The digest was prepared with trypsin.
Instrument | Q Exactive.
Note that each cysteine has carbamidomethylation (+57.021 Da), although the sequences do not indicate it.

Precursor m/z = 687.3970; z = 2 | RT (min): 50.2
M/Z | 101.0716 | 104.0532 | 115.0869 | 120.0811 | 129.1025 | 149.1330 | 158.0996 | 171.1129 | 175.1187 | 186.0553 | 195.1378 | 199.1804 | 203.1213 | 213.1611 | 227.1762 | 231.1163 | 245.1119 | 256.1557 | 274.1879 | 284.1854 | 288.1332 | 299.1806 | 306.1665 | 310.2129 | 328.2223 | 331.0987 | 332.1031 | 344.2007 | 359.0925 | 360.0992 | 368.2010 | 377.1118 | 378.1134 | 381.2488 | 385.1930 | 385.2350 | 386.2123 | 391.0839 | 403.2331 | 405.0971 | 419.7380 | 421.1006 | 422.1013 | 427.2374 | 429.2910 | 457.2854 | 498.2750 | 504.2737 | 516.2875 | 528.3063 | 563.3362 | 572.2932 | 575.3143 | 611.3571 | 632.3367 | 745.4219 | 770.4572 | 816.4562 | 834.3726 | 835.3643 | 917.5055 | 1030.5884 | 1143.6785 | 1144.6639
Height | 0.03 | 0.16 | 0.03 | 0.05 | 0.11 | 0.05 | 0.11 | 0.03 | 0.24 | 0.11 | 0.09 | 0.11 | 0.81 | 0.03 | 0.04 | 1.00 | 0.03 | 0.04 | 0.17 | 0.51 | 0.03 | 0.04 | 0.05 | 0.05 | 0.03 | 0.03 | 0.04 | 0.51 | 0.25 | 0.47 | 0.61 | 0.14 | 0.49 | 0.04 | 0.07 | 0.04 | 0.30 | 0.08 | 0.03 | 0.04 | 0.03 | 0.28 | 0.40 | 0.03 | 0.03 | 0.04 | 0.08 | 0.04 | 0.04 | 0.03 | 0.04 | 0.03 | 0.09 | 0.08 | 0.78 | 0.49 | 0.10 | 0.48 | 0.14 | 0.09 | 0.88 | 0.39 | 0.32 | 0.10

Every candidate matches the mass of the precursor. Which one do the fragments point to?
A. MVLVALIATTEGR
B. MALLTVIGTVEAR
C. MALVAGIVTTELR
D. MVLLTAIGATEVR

D - MVLLTAIGATEVR.

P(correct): 0.99
Ion assignments: 231.1163 -> b2, 917.5055 -> y9, 203.1213 -> a2, 632.3367 -> y6, 344.2007 -> b3, 745.4219 -> y7, 816.4562 -> y8, 1030.5884 -> y10, 1143.6785 -> y11, 175.1187 -> y1, 274.1879 -> y2, 104.0532 -> imm(M), 199.1804 -> internal LL-CO, 575.3143 -> y5, 611.3571 -> b6-H2O, 310.2129 -> internal LLT-H2O, 457.2854 -> b4, 504.2737 -> y4, 227.1762 -> internal LL, 563.3362 -> y11-H2O^2, 213.1611 -> internal VL, 403.2331 -> y3, 429.2910 -> a4, 171.1129 -> internal IG, 328.2223 -> internal LLT